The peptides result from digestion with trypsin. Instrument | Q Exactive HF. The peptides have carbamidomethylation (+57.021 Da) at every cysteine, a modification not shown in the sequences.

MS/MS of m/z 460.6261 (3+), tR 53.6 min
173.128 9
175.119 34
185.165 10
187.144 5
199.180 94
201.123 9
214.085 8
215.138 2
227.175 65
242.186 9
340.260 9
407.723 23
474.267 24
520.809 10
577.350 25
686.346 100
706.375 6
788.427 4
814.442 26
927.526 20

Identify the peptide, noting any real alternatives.
ILILIKPDAVER
Reliability: firm, 99%

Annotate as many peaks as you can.
- y6, 686.346
- a2, 199.180
- b2, 227.175
- y1, 175.119
- y7, 814.442
- y10²⁺, 577.350
- y4, 474.267
- y7²⁺, 407.723
- y8, 927.526
- y9²⁺, 520.809
- IK internal, 242.186
- b3, 340.260

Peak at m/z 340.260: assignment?
Peak at m/z 340.260, assigned b3: the first 3 residues (ILI), charge 1+.

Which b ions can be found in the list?
b2 and b3.